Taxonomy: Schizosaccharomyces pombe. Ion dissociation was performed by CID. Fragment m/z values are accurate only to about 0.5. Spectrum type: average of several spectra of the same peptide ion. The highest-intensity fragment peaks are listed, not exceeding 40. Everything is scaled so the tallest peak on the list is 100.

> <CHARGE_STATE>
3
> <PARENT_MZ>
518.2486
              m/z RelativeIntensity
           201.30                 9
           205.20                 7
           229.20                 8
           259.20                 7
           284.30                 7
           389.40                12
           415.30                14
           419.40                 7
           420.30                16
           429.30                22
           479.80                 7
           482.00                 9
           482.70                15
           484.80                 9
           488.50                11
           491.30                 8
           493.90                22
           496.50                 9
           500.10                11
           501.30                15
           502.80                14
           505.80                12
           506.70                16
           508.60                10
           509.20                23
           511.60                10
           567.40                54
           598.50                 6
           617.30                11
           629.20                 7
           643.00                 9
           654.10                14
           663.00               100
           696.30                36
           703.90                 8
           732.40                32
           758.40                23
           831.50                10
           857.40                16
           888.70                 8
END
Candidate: DIERDEVEFIC[Carbamidomethyl]K, probability 99%
Mods: carbamidomethylation on C11 | Monoisotopic mass: 1551.7239 Da | Share of listed intensity explained: 54% | Protein: T-complex protein 1 subunit delta (cct4, P50999) | Order not fixed by the main ion series: D1-I2, R4-D5, I10-C11
Fragment ions:
b2	229.20
y4 2+	284.30
y6-H2O 2+	389.40
y3	420.30
b7 2+	429.30
b8-H2O 2+	484.80
b8 2+	493.90
y4	567.40
y9 2+	598.50
b5	629.20
y10 2+	663.00
y5	696.30
b11 2+	703.90
b6	758.40
b7	857.40